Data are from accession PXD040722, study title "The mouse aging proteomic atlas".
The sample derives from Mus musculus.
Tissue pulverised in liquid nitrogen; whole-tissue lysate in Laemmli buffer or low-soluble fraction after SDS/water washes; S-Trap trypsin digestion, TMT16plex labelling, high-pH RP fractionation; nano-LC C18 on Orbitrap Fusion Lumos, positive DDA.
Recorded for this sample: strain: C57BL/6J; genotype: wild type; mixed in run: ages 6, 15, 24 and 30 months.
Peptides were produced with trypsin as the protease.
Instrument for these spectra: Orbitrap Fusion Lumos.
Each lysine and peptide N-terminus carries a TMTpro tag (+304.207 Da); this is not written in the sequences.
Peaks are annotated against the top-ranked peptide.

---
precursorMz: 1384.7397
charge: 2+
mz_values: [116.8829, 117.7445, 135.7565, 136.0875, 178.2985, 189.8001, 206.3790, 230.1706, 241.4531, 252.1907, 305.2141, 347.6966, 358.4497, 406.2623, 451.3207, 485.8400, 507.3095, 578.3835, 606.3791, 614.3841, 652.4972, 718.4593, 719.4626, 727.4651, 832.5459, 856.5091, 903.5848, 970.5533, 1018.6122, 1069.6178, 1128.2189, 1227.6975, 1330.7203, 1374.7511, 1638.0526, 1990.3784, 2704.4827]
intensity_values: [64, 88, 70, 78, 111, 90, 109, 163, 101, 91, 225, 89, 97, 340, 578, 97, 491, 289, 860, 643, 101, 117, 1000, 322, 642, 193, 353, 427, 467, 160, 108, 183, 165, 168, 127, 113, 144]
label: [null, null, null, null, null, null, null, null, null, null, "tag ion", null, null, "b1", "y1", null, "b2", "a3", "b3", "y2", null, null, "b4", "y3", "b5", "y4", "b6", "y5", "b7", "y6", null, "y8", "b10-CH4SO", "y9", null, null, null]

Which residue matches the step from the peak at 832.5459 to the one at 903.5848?
Observed difference: 71.0389. Matching residue: alanine (A). Residue mass: 71.0371.

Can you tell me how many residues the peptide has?
The peptide is 19 residues long.

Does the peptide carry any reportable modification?
Yes. To report: oxidation on M8.

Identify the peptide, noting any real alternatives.
- TTVLLADM[Oxidation]NDFGTVNEIYK | 99%

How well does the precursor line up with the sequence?
The theoretical m/z is 1384.7372, which gives an error of +1.8 ppm.

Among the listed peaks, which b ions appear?
b1, b2, b3, b4, b5, b6 and b7.

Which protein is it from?
2-iminobutanoate/2-iminopropanoate deaminase (Rida, P52760), residues 79 to 97.